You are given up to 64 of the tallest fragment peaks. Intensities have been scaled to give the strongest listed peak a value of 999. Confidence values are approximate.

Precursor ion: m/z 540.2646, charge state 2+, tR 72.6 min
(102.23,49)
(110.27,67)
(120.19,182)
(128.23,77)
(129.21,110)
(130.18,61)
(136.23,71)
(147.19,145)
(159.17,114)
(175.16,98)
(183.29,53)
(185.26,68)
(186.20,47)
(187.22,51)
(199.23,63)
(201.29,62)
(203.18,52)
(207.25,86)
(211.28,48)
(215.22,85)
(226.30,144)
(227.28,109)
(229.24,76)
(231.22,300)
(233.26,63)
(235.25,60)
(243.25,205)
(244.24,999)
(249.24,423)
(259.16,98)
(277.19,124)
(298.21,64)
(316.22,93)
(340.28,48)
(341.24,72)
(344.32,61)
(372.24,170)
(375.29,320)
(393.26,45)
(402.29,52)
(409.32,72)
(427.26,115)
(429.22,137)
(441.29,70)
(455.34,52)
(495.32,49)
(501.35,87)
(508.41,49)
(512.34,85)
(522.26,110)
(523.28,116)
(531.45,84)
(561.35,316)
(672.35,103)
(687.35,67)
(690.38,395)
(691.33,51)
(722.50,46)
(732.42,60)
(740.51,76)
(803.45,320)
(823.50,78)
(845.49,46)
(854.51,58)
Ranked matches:
- EFLEWMPK, very strong, 99%
Elemental formula: C52H74N10O13S
Theoretical neutral mass: 1078.5158 Da
Mass error: -1.0 ppm
Intensity explained: 56%
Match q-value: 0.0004
Observed mass: 1078.515 Da
Fragment annotation: 102.23 a(1)+ | 120.19 imm. F | 129.21 y(1)-H2O+ | 147.19 y(1)+ | 159.17 imm. W | 226.30 y(2)-H2O+ | 244.24 y(2)+ | 249.24 a(2)+ | 259.16 b(2)-H2O+ | 277.19 b(2)+ | 372.24 b(3)-H2O+ | 375.29 y(3)+ | 402.29 y(6)++ | 501.35 b(4)-H2O+ | 531.45 precursor-H2O++ | 561.35 y(4)+ | 672.35 y(5)-H2O+ | 687.35 b(5)-H2O+ | 690.38 y(5)+ | 691.33 y(5)+ 13C | 803.45 y(6)+

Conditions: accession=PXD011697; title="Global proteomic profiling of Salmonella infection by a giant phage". Sample details: organism: Salmonella enterica serovar Typhimurium; material: cells; medium: M9CA medium with glucose. The proteins underwent trypsin digestion. Data were collected on Orbitrap Fusion Lumos. Low-resolution MS/MS; allow 0.5 m/z on fragment masses.